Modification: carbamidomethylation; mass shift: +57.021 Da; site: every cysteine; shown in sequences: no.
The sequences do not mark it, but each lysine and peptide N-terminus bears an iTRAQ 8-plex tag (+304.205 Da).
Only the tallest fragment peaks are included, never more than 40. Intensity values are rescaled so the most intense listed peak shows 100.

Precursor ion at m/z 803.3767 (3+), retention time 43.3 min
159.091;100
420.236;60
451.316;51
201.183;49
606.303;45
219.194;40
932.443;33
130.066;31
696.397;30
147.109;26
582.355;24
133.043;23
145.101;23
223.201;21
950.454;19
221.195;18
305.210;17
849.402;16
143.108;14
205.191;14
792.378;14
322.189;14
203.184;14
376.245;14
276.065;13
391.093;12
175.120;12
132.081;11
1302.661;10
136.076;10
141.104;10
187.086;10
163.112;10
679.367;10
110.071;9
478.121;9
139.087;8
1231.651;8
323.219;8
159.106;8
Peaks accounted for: [(451.316, "y1"), (582.355, "y2"), (696.397, "y3"), (420.236, "b1"), (606.303, "b3"), (792.378, "b4"), (849.402, "b5"), (950.454, "b6"), (679.367, "y3-NH3"), (932.443, "b6-H2O"), (276.065, "int(CD)"), (391.093, "int(CDD)"), (478.121, "int(CDDS)"), (133.043, "C(cam) immonium"), (159.091, "W immonium"), (305.210, "cleaved tag")]
First choice: N(+0.98)GEWGTVCDDSWNMK, 0.99
Modified residues: deamidation on N1
Molecular formula: C89[13C]14H154N26[15N]2O34S2
Monoisotopic mass: 2407.1034 Da
Mass error: +2.0 ppm
Explained intensity: 55%
Bond coverage: 8 of 14
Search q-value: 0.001
Organism: Capra hircus
Observed mass: 2407.108 Da
Stretches of unproven order: G2-E3, V7-W12

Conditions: Origin (species): Capra hircus. The peptides result from digestion with trypsin. The mass spectrometer was Q Exactive HF.